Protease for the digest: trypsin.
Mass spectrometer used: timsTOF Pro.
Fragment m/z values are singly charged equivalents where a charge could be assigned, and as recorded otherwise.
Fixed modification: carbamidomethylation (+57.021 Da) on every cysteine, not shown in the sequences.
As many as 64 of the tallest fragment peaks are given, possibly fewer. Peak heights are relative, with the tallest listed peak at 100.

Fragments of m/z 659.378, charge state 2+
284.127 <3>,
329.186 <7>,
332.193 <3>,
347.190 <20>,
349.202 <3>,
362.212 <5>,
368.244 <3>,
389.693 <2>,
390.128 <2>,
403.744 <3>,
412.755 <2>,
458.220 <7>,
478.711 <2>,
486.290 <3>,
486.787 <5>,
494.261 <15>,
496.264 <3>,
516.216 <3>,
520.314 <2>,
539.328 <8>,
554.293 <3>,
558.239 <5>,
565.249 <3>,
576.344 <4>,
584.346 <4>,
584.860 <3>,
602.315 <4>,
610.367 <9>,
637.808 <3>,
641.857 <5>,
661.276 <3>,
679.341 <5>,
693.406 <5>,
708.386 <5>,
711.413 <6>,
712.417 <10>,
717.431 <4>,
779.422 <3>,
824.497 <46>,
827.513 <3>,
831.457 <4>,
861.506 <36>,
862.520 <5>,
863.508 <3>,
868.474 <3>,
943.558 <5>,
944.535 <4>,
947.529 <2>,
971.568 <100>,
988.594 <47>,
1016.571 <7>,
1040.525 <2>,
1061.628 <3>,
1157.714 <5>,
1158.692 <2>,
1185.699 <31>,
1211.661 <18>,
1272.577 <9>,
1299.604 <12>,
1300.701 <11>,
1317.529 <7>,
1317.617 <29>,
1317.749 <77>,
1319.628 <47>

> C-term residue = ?
Asparagine [N].

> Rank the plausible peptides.
RPLTAATLFK(+86.04)N, 90%

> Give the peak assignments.
y(2) = 347.190, b(8)-H2O++ = 403.744, b(8)++ = 412.755, b(9)++ = 486.290, y(3) = 494.261, b(5) = 539.328, b(10)-H2O++ = 584.346, b(6) = 610.367, b(7)-H2O = 693.406, y(5) = 708.386, b(7) = 711.413, y(6) = 779.422, b(8) = 824.497, b(9) = 971.568, b(10) = 1185.699, parent = 1317.749

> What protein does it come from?
Unconventional myosin-Id (Myo1d, Q5SYD0), residues 560 to 570.

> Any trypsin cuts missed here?
No missed sites.